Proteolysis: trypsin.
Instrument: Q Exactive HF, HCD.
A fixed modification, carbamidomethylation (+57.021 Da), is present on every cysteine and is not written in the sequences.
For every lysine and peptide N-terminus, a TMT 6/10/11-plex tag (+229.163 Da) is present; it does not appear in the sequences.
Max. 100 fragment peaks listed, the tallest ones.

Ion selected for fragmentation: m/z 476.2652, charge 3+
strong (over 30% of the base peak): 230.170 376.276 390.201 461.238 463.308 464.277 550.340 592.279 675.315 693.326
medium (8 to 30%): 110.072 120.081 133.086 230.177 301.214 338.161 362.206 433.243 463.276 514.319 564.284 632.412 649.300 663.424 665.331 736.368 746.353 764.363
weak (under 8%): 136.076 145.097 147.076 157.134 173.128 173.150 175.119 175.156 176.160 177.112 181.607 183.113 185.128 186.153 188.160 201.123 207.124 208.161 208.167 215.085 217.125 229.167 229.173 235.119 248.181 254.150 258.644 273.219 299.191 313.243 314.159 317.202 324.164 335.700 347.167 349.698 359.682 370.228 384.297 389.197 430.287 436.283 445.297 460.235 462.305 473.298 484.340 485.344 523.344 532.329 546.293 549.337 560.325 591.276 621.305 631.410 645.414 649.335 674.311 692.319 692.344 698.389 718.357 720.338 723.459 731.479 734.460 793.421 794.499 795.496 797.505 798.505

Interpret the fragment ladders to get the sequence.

Taking the precursor at m/z 476.2652 with its charge of 3+, we get a neutral mass of 1425.774 Da.

y ions: C-terminus first, starting mass water plus a proton (19.018):
y1 376.276: +357.258 = K(+229.16)
y2 463.308: +87.032 = S
y3 550.340: +87.032 = S
y4 663.424: +113.084 = L/I
y5 734.460: +71.036 = A
How far from the last y ion to MH+? 692.32 = a gap, left open

Series: b; read from: N-terminus; start: a proton (1.007):
b1 390.201: +389.194 = C(+57.02) with the terminal +229.16
b2 461.238: +71.037 = A
b3 592.279: +131.041 = M
b4 693.326: +101.047 = T
b5 764.363: +71.037 = A

Record: peptide CAMTALSSK, matched; mass 1425.773 Da, calculated. Note that the steps do not separate L from I.

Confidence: 99%
Peak annotations:
- internal AL-CO, 157.13
- internal LS-CO, 173.13
- internal LS-H2O, 183.11
- internal AL, 185.13
- internal LS, 201.12
- whole tag, 230.17
- a1, 362.21
- y1, 376.28
- b1, 390.20
- a2, 433.24
- y2-H2O, 445.30
- b2, 461.24
- y2, 463.31
- y3-H2O, 532.33
- y3, 550.34
- a3, 564.28
- b3, 592.28
- y4-H2O, 645.41
- y4, 663.42
- a4, 665.33
- b4-H2O, 675.32
- b4, 693.33
- y5, 734.46
- a5, 736.37
- b5-H2O, 746.35
- b5, 764.36